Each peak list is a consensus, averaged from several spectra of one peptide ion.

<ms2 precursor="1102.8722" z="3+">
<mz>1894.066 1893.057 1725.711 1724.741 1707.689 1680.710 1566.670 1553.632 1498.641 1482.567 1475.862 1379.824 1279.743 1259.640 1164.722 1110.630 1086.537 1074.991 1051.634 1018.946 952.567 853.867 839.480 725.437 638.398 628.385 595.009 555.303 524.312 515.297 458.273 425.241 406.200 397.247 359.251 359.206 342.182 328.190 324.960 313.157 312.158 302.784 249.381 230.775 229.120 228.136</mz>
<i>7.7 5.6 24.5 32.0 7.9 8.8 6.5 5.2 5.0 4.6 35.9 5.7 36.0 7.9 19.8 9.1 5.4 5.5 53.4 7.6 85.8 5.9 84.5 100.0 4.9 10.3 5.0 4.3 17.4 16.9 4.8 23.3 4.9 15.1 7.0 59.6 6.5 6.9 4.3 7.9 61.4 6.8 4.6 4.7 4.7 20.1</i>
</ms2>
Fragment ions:
y3: 359.206
y4: 458.273
y5: 515.297
y6: 628.385
y7: 725.437
y8: 839.480
y9: 952.567
y10: 1051.634
y11: 1164.722
y12: 1279.743
y14: 1475.862
y3-NH3: 342.182
internal LN: 228.136
internal DI: 229.120
internal PVD: 312.158
internal VDI: 328.190
internal PVDI: 425.241
internal PVDIV: 524.312
internal PVD M+1: 313.157
What it could be:
  [Biotin]-INPIEDM[Oxidation]PYDENGTPVDIVLNPLGVPSR (confidence 90%)
Modifications: biotinylation on the N-terminus and oxidation on M7; Molecular formula: C145H228N36O48S2; Calculated monoisotopic mass: 3305.5948 Da; Cleavages seen: 11 of 27; Protein match: DNA-directed RNA polymerase subunit beta (rpoB, P0A8V2); Species: Escherichia coli; Order not shown by the fragments: I1-T14, P15-V16, P26-R28

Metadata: The sample was taken from Escherichia coli. Dissociation method: HCD.